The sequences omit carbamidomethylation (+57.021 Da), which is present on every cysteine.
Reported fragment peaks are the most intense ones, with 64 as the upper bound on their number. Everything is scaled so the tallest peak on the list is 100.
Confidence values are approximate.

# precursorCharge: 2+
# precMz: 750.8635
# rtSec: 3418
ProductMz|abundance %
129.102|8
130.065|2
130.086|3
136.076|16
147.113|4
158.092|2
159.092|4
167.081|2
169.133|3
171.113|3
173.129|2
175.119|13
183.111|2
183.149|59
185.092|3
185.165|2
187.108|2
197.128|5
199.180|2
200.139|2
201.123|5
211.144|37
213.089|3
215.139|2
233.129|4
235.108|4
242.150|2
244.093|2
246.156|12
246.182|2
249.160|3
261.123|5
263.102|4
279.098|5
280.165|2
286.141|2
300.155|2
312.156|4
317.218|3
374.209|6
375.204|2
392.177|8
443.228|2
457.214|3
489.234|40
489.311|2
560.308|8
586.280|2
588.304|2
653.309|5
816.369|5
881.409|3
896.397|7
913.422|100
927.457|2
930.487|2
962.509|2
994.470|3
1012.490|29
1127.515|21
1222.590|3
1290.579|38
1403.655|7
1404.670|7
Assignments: 175.119 = y(1) +R | 246.156 = y(2) +A | 375.204 = y(3) +E | 653.309 = y(5) +MF | 816.369 = y(6) +Y | 913.422 = y(7) +P | 457.214 = y(7)²⁺ | 1012.490 = y(8) +V | 1127.515 = y(9) +D | 1290.579 = y(10) +Y | 1403.655 = y(11) +L | 211.144 = b(2) +PL | 374.209 = b(3) +Y | 489.234 = b(4) +D | 588.304 = b(5) +V | 158.092 = y(1)-NH3 | 896.397 = y(7)-NH3 | 994.470 = y(8)-H2O | 183.149 = a(2) | 560.308 = a(5) | 169.133 = internal-VP-CO | 197.128 = internal-VP | 233.129 = internal-PY-CO | 261.123 = internal-PY | 279.098 = internal-YD | 312.156 = internal-DVP | 136.076 = Y immonium | 1404.670 = y(11) isotope
Best hit: PLYDVPYMFEAR 0.99
Chemical formula: C71H101N15O19S
Monoisotopic mass: 1499.7119 Da
Error: +0.4 ppm
Bond coverage: 10 of 11
Measured neutral mass: 1499.712 Da
Stretches of unproven order: M8-F9

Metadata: Proteins were subjected to digestion with trypsin. The instrument was Orbitrap Fusion Lumos.